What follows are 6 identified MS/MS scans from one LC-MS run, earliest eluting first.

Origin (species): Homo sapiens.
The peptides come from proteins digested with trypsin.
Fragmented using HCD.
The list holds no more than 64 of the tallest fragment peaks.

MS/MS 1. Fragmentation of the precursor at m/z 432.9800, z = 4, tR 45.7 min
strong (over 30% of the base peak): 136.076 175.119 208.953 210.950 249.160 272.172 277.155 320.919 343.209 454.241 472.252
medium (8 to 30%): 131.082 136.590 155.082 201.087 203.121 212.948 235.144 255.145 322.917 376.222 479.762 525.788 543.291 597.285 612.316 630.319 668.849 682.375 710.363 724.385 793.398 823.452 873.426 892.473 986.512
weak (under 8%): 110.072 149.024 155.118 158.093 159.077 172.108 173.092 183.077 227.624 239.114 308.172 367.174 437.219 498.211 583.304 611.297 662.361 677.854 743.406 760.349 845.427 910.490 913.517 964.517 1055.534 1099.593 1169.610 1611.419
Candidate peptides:
* IYVMATHGILSAEAPR [probable]
Species: Homo sapiens
Annotation:
Imm-H 110.072
SA-CO internal 131.082
Imm-Y 136.076
y2 2+ 136.590
AT-H2O internal 155.082
y1-NH3 158.093
SA internal 159.077
y3 2+ 172.108
AT internal 173.092
y1 175.119
AE-H2O internal 183.077
AE internal 201.087
y4-H2O 2+ 227.624
TH internal 239.114
a2 249.160
y2-NH3 255.145
y2 272.172
b2 277.155
HGI internal 308.172
y3 343.209
ATHG internal 367.174
b3 376.222
b8 2+ 437.219
y4-H2O 454.241
y4 472.252
y10 2+ 525.788
y5 543.291
y6-H2O 612.316
y6 630.319
y7 743.406
b8 873.426
y9 913.517
b9 986.512
b10 1099.593

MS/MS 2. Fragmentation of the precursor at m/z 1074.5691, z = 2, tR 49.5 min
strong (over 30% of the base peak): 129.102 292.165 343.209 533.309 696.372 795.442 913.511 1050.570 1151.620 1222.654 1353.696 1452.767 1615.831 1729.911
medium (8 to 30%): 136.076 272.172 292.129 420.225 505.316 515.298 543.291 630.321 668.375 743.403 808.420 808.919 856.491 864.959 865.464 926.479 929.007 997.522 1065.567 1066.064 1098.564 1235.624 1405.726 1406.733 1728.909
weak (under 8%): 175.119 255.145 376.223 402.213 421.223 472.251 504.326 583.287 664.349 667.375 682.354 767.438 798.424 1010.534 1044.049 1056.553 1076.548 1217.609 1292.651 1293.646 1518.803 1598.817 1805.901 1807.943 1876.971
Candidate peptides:
* GAYKIYVMATHGILSAEAPR [confident]
Species: Homo sapiens
Annotation:
Imm-Y 136.076
y1 175.119
y2-NH3 255.145
y2 272.172
b3 292.129
YK internal 292.165
y3 343.209
IYV internal 376.223
b4-H2O 402.213
b4 420.225
y4 472.251
a5 505.316
b5-H2O 515.298
b5 533.309
y5 543.291
y6 630.321
a6 668.375
b6 696.372
y7 743.403
b7 795.442
y15 2+ 808.420
y15 2+ iso1 808.919
y8 856.491
y16 2+ 864.959
y16 2+ iso1 865.464
y9 913.511
b8 926.479
y17 2+ 929.007
b9 997.522
y18 2+ 1010.534
y10 1050.570
parent-H2O 2+ 1065.567
parent-NH3 2+ 1066.064
b10 1098.564
y11 1151.620
b11-H2O 1217.609
y12 1222.654
b11 1235.624
b12 1292.651
b12 iso1 1293.646
y13 1353.696
b13 1405.726
b13 iso1 1406.733
y14 1452.767
b14 1518.803
y15-NH3 1598.817
y15 1615.831
y16 1728.909
y16 iso1 1729.911
b18 1876.971

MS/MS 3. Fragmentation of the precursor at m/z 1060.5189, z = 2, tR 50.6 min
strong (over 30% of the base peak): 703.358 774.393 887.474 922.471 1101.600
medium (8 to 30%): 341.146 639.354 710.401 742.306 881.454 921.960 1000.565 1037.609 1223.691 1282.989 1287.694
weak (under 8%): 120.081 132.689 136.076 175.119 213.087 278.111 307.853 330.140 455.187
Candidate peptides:
* YNPENNTWTLIAPM[+15.9949]NVAR [probable]
Species: Homo sapiens
Annotation:
Imm-Y 136.076
y1 175.119
b2 278.111
NNT internal 330.140
NPE internal 341.146
NPEN internal 455.187
y6-CH4SO 639.354
y6 703.358
y7 774.393
y8 887.474
y16 2+ 921.960
y9 1000.565
y10-CH4SO 1037.609
y10 1101.600
y11-CH4SO 1223.691
y11 1287.694

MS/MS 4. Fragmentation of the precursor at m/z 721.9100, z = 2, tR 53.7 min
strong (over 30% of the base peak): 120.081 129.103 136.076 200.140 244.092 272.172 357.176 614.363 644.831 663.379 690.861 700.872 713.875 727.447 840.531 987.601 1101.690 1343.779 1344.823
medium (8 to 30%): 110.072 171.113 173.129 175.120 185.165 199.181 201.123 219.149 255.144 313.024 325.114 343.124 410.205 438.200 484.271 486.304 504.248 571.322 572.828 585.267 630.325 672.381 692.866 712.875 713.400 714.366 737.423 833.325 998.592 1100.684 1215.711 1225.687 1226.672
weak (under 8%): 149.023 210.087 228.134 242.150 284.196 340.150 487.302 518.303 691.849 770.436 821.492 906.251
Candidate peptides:
* [+42.0106]-GQDIFIIQTIPR [confident]
Species: Homo sapiens
Annotation:
Imm-F 120.081
y1 175.120
b2-H2O 210.087
IQ internal 242.150
QD internal 244.092
y2-NH3 255.144
y2 272.172
b3-H2O 325.114
b3 343.124
QDI internal 357.176
b4-H2O 438.200
y4 486.304
QDIF internal 504.248
b5-H2O 585.267
y5 614.363
y11-H2O 2+ 663.379
y6 727.447
y7 840.531
y8 987.601
y9 1100.684
y9 iso1 1101.690
y10 1215.711
y11 1343.779

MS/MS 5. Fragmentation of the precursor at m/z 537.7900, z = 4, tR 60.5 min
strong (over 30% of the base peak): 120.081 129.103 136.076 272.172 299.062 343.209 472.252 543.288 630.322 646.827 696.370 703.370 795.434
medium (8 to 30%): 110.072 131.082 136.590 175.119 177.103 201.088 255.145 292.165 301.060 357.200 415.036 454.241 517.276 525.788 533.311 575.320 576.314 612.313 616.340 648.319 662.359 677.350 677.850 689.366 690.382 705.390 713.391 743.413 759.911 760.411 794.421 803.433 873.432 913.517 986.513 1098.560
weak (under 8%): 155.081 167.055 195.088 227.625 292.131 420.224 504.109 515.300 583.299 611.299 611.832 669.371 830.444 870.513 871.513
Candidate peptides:
* GAYKIYVMATHGILSAEAPR [confident]
Species: Homo sapiens
Annotation:
Imm-H 110.072
Imm-Y 136.076
y2 2+ 136.590
y1 175.119
HG internal 195.088
AE internal 201.088
y4-H2O 2+ 227.625
y2-NH3 255.145
y2 272.172
b3 292.131
YK internal 292.165
y3 343.209
b4 420.224
y4-H2O 454.241
y4 472.252
b5-H2O 515.300
y10-NH3 2+ 517.276
y10 2+ 525.788
b5 533.311
y5 543.288
y11 2+ 576.314
y12 2+ 611.832
y6-H2O 612.313
y6 630.322
b12 2+ 646.827
y13 2+ 677.350
y13 2+ iso1 677.850
b6 696.370
b13 2+ 703.370
y7 743.413
b14 2+ 759.911
b14 2+ iso1 760.411
b15-H2O 2+ 794.421
b7 795.434
b15 2+ 803.433
b16-NH3 2+ 830.444
y9 913.517
b10 1098.560

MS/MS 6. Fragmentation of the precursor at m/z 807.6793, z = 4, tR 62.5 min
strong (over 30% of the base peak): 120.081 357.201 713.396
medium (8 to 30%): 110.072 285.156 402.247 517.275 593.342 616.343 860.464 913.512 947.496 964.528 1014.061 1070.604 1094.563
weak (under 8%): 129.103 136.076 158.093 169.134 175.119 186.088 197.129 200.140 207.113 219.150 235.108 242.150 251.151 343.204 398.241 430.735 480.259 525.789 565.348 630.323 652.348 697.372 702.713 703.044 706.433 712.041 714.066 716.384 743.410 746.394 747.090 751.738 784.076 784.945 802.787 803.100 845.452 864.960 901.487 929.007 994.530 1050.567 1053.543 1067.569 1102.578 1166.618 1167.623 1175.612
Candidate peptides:
* AGLTHIITMDLHQKEIQGFFSFPVDNLR [confident]
Species: Homo sapiens
Annotation:
Imm-H 110.072
Imm-F 120.081
y1-NH3 158.093
PV-CO internal 169.134
y1 175.119
QG internal 186.088
PV internal 197.129
FS-CO internal 207.113
FS internal 235.108
b3 242.150
HI internal 251.151
y6 2+ 357.201
y3 402.247
y7 2+ 430.735
b5 480.259
y4 517.275
a6 565.348
b6 593.342
y5 616.343
b12 2+ 652.348
b19 3+ 712.041
y6 713.396
y7 860.464
b16 2+ 901.487
y8 947.496
b10 1053.543
b19 2+ 1067.569
y9 1094.563
b11 1166.618
b11 iso1 1167.623
b21-H2O 2+ 1175.612